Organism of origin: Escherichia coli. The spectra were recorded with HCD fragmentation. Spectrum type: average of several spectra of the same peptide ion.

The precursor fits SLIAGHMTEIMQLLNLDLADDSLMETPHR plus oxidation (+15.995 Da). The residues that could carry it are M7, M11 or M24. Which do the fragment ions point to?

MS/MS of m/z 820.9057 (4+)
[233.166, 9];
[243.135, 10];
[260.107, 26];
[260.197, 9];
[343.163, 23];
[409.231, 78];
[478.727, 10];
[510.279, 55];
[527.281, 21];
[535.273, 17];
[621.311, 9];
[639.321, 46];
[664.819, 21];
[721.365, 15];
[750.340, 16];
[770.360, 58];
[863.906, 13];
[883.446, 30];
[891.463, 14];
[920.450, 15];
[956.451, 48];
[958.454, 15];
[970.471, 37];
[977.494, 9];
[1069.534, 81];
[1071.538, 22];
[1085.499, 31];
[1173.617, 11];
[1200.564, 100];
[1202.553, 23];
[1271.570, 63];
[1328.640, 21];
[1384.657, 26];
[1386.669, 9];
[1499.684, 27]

The evidence from b(10)++ at 535.273, b(9) at 956.451 and b(10) at 1069.534 fits M7 and not M11. The ion evidence from b(10) at 1069.534, b(11) at 1200.564 and y(11) at 1271.570 matches a modified M7 and not a modification on M24. Modified at M7: SLIAGHM[+15.9949]TEIMQLLNLDLADDSLMETPHR.

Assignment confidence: 99%
Interpreted peaks: 243.135 is internal EI; 260.107 is internal MQ; 343.163 is internal NLD; 409.231 is y(3); 478.727 is b(9)++; 510.279 is y(4); 535.273 is b(10)++; 621.311 is y(5)-H2O; 639.321 is y(5); 664.819 is b(12)++; 721.365 is b(13)++; 750.340 is y(13)++; 770.360 is y(6); 863.906 is y(15)++; 883.446 is y(7); 891.463 is b(16)++; 920.450 is y(16)++; 956.451 is b(9); 970.471 is y(8); 1069.534 is b(10); 1085.499 is y(9); 1200.564 is b(11); 1271.570 is y(11); 1328.640 is b(12); 1384.657 is y(12); 1499.684 is y(13)